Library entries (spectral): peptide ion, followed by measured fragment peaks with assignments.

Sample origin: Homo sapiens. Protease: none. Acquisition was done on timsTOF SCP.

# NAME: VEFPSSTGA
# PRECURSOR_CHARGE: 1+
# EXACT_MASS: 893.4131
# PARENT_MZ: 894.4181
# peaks
[272.129,1] [PSS internal]
[337.152,2]
[376.186,3] [b3]
[410.200,1]
[418.196,3]
[457.205,1]
[463.221,2]
[473.238,8] [b4]
[482.222,3]
[501.231,3] [y6-H2O]
[502.234,6]
[519.244,100] [y6]
[534.260,2]
[540.205,1]
[542.261,4] [b5-H2O]
[546.253,3]
[549.259,1]
[559.286,2]
[560.273,3] [b5]
[571.229,2]
[601.288,2]
[608.264,2]
[611.291,5]
[619.318,2] [a6]
[629.295,2] [b6-H2O]
[630.295,3]
[647.302,9] [b6]
[659.321,3]
[663.295,1]
[666.310,40] [y7]
[677.269,2]
[682.271,1]
[695.346,2]
[712.332,4]
[720.331,2]
[721.329,3]
[730.343,13] [b7-H2O]
[733.344,2]
[742.330,1]
[747.319,2]
[748.363,10] [b7]
[756.360,1]
[760.321,1]
[763.284,2]
[768.342,2]
[777.387,2] [a8]
[780.353,2]
[781.183,1]
[787.360,4] [b8-H2O]
[796.379,1]
[805.374,4] [b8]
[820.378,2]
[824.414,2]
[830.409,2]
[832.386,2]
[840.473,2]
[848.413,2]
[858.417,7]
[866.462,4]
[876.398,10] [precursor-H2O]
[877.412,2] [precursor-NH3]
[878.433,3]
[892.473,1]
[896.372,6]
$$$$
Est. probability: 99%

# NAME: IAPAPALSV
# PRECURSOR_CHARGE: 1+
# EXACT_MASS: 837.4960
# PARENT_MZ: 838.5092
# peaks
[282.184,7] [b3]
[309.194,2]
[318.203,1] [y3]
[337.190,4] [APAP internal]
[342.183,1]
[353.223,4] [b4]
[355.215,2]
[371.209,1]
[377.179,1]
[379.214,1]
[386.240,1]
[395.279,1]
[418.227,1]
[421.284,2]
[428.260,1]
[438.306,2]
[450.273,15] [b5]
[468.282,2] [y5-H2O]
[486.294,64] [y5]
[493.312,1] [a6]
[509.292,1]
[514.266,1]
[521.304,5] [b6]
[522.228,2]
[537.305,4] [PAPALS internal]
[553.334,5]
[554.349,1]
[555.280,2]
[557.325,3] [y6]
[563.355,2]
[580.293,1]
[589.363,2]
[606.412,2]
[607.404,4]
[616.385,2] [b7-H2O]
[618.370,1]
[623.330,1]
[626.407,1]
[634.395,26] [b7]
[654.384,100] [y7]
[674.395,2]
[678.406,1]
[690.327,1]
[697.337,2]
[697.431,1]
[703.409,3] [b8-H2O]
[708.346,2]
[721.430,8] [b8]
[725.418,17] [y8]
[742.368,1]
[767.422,2]
[768.265,1]
[769.504,1]
[771.059,1]
[795.487,6]
[803.421,2]
[809.508,2]
[811.437,4]
[812.487,1]
[820.493,2] [precursor-H2O]
[821.448,11]
[840.171,1]
[840.496,13]
[841.426,2]
$$$$
Est. probability: 95%

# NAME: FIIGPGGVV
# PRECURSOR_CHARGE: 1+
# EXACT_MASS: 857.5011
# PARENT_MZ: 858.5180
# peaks
[283.179,6]
[296.123,8]
[297.131,5]
[314.139,8]
[340.202,13]
[357.172,3]
[368.194,19]
[382.208,6]
[386.203,5]
[399.226,6]
[428.251,60] [y5]
[438.279,4]
[444.254,4]
[453.280,10]
[458.241,5]
[467.265,7]
[469.305,4]
[478.234,5]
[481.278,19]
[482.189,11]
[485.274,100] [y6]
[495.297,8]
[496.281,4]
[500.202,8]
[505.242,4]
[512.306,4]
[515.258,5]
[529.321,7]
[540.307,8]
[541.303,5]
[542.242,5]
[552.348,4]
[567.271,5]
[569.272,8]
[572.136,4]
[573.227,3]
[583.274,6]
[585.335,6] [b6]
[595.274,15]
[598.355,56] [y7]
[613.282,9]
[614.284,16]
[615.372,6]
[628.357,8]
[629.347,4]
[642.360,13] [b7]
[655.345,4]
[671.400,12]
[687.389,4]
[698.366,11]
[708.354,7]
[712.435,3]
[713.434,7] [a8]
[723.428,4]
[726.379,10]
[728.366,8]
[741.428,35] [b8]
[743.348,4]
[761.326,3]
[815.379,4]
[822.489,9]
[840.462,14]
[860.332,3]
[860.471,17]
$$$$
Est. probability: 99%

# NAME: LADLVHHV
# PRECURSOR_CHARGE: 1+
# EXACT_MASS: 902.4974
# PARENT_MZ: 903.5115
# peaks
[209.145,5]
[255.147,19] [y2]
[257.196,4]
[275.127,7] [HH internal]
[278.125,5]
[293.140,6]
[323.178,5]
[328.210,4]
[355.276,5]
[357.197,5]
[374.196,10] [y3-H2O]
[383.239,3]
[392.208,64] [y3]
[413.235,7] [b4]
[448.216,5]
[450.285,5]
[456.277,4]
[456.347,4]
[465.246,3] [DLVH internal]
[484.314,9] [a5]
[494.288,4]
[507.281,3]
[509.299,5]
[512.306,8] [b5]
[527.332,4]
[537.281,6]
[549.371,5]
[550.303,14]
[552.248,7]
[558.332,4]
[564.273,4]
[566.298,4]
[567.366,4]
[578.373,7]
[595.360,4]
[604.355,29] [y5]
[621.374,57] [a6]
[634.389,5]
[649.371,100] [b6]
[663.315,6]
[673.343,3]
[689.349,4]
[690.345,12]
[719.390,10] [y6]
[721.397,3]
[758.432,13] [a7]
[774.449,4]
[778.540,3]
[786.432,18] [b7]
[789.375,10]
[802.460,6]
[803.440,19]
[809.539,4]
[827.437,5]
[845.541,10]
[858.476,4]
[874.481,14]
[875.573,3]
[877.526,5]
[886.466,7]
[890.403,7]
[905.623,10]
[906.438,9]
[917.563,4]
$$$$
Est. probability: 99%

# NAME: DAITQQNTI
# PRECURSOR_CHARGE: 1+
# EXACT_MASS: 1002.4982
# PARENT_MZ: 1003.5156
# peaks
[230.112,17] [TQ internal]
[257.132,11]
[281.125,14]
[300.158,35] [b3]
[358.176,40] [TQQ internal]
[383.200,29] [b4-H2O]
[401.202,17] [b4]
[416.180,11]
[425.189,10]
[440.216,25]
[441.188,11]
[454.188,12]
[457.239,49] [y4-H2O]
[458.234,11] [y4-NH3]
[471.261,30] [ITQQ internal]
[473.195,13]
[475.250,55] [y4]
[511.252,39] [b5-H2O]
[529.265,55] [b5]
[547.262,14]
[556.259,11]
[557.227,23]
[569.256,14]
[573.263,19]
[581.303,13]
[585.303,49] [y5-H2O]
[603.311,67] [y5]
[605.319,17]
[640.303,69] [b6-NH3]
[650.236,11]
[654.258,10]
[657.323,92] [b6]
[659.324,15]
[669.324,33]
[681.323,11]
[686.342,16] [y6-H2O]
[687.332,100] [y6-NH3]
[687.580,11]
[704.358,96] [y6]
[709.326,20]
[726.345,31]
[740.357,12]
[744.369,22]
[754.303,19]
[756.338,11]
[759.337,11]
[771.362,55] [b7]
[783.418,11]
[799.429,36] [y7-H2O]
[805.262,13]
[817.431,48] [y7]
[839.358,16]
[840.415,22]
[854.393,33] [b8-H2O]
[872.416,84] [b8]
[874.421,12]
[927.450,11]
[934.415,11]
[960.407,13]
[968.475,15]
[985.506,75] [precursor-H2O]
[986.495,15] [precursor-NH3]
[1001.603,11]
[1005.412,14]
$$$$
Est. probability: 99%